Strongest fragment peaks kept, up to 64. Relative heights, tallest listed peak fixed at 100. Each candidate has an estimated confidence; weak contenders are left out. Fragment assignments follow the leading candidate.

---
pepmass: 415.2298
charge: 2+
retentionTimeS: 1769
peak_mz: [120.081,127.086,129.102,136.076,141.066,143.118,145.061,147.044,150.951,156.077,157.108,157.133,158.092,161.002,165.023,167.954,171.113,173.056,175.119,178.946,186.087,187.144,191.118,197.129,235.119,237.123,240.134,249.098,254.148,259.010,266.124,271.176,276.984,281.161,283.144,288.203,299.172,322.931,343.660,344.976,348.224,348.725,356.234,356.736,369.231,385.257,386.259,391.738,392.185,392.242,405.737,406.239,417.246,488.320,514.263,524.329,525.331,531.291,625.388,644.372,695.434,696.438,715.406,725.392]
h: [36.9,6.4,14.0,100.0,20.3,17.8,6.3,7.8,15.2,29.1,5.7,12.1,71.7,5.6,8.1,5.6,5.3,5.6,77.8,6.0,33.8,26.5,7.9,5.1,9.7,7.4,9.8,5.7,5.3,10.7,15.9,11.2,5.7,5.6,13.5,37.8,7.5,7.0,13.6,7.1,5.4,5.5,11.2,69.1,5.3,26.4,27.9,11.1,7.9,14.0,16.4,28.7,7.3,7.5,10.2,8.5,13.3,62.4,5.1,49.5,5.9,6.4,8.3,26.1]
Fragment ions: 175.119 y(1) | 288.203 y(2) | 417.246 y(3) | 531.291 y(4) | 644.372 y(5) | 715.406 y(6) | 186.087 b(2) | 299.172 b(3) | 157.108 y(1)-18 | 514.263 y(4)-17 | 281.161 b(3)-18 | 158.092 a(2) | 271.176 a(3)
Match: NAINELR
P(correct): 0.50
Alternatives: NAINEIR, probability 0.50
Measured neutral mass: 828.445 Da

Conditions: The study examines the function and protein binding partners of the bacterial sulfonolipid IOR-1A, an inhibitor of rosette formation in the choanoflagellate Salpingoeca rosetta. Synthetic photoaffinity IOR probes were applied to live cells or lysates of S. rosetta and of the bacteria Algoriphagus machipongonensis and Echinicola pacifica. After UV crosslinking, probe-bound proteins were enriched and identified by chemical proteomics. Digestion was done with trypsin.